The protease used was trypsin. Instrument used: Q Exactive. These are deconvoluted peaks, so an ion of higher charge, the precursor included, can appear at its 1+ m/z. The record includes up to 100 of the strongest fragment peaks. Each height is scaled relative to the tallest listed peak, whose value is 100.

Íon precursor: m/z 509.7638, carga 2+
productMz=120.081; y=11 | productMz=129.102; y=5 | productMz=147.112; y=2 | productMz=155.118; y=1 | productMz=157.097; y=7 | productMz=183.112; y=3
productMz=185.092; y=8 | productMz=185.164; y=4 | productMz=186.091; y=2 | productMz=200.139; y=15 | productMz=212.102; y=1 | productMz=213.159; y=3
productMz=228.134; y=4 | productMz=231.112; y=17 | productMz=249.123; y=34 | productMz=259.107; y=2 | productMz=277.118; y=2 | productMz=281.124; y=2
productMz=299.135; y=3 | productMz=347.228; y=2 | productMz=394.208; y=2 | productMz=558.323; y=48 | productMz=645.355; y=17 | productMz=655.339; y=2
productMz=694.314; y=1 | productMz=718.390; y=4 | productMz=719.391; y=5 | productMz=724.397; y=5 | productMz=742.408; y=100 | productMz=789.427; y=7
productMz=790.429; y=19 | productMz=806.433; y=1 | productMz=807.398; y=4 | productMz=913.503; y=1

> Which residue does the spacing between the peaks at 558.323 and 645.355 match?
Taking the difference yields 87.032, in agreement with serine (S), residue mass 87.032.

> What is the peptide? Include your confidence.
EFPSPNSLK (99%)

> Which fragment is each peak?
y1 at 147.112, y3 at 347.228, y5 at 558.323, y6 at 645.355, y7 at 742.408, b2 at 277.118, y1-18 at 129.102, y7-18 at 724.397, b2-18 at 259.107, a2 at 249.123, internal PS-28 at 157.097, internal PS at 185.092, internal PN at 212.102, internal SPN-18 at 281.124, internal SPN at 299.135, immonium F at 120.081

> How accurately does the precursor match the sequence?
Calculated m/z 509.7638 implies an error of -0.1 ppm.